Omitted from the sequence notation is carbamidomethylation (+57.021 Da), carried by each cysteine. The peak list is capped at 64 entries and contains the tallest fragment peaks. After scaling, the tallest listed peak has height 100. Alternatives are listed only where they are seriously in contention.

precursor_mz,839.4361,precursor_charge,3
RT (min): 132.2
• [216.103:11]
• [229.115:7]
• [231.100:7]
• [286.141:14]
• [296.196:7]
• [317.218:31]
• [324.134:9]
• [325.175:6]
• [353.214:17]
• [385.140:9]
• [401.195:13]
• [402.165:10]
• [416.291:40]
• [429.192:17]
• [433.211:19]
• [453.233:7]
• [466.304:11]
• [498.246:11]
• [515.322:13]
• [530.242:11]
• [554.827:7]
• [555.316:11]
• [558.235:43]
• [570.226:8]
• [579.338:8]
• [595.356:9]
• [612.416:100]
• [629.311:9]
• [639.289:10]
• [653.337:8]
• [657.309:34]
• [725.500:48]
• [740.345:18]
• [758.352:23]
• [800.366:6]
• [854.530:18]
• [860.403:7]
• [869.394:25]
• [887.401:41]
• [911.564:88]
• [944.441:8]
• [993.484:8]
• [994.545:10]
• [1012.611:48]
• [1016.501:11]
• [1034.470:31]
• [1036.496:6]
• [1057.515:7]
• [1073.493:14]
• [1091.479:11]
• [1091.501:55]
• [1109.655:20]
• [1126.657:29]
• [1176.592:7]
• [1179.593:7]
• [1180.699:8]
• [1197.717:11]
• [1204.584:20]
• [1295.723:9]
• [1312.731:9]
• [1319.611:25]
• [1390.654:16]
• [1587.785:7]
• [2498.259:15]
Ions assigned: y3 +GIK at 317.218, y4 +V at 416.291, y6 +PV at 612.416, y7 +L at 725.500, y8 +E at 854.530, y9 +G at 911.564, y10 +T at 1012.611, y11 +N at 1126.657, y12 +A at 1197.717, y13 +D at 1312.731, b4 at 429.192, b5 +E at 558.235, b6 +V at 657.309, b7 +T at 758.352, b8 +E at 887.401, b9 +F at 1034.470, b10 +G at 1091.479, b11 +L at 1204.584, b12 +D at 1319.611, b13 +A at 1390.654, y11-H2O++ at 554.827, y11-NH3++ at 555.316, y13-NH3 at 1295.723, b6-H2O at 639.289, b7-H2O at 740.345, b8-H2O at 869.394, b10-H2O at 1073.493, b18-NH3++ at 944.441, b23-H2O++ at 1176.592, a4 at 401.195, a5 at 530.242, a6 at 629.311, internal-TE at 231.100, internal-GLD at 286.141, internal-GHE at 324.134, internal-DANT at 402.165, internal-FGLD at 433.211, internal-PVVGI at 466.304
Candidates, best first: {"SFGHEVTEFGLDANTGELPVVGIK": 0.99}
Elemental formula: C113H174N28O37
Calculated monoisotopic mass: 2515.2595 Da
Cleavages seen: 17 of 23
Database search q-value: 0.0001
Neutral mass: 2515.286 Da
Residues whose order the peaks leave open: S1-H4, P19-V20, G22-K24

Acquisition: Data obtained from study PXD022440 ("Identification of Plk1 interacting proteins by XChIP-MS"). Taxon: Xenopus laevis. The sample: material: chromatin immunoprecipitate from sperm nuclei replicated in egg extract; extract: formaldehyde cross-linked chromatin immunoprecipitation, in-gel tryptic digest. Proteolysis was carried out with trypsin. These spectra were measured on TripleTOF 4600.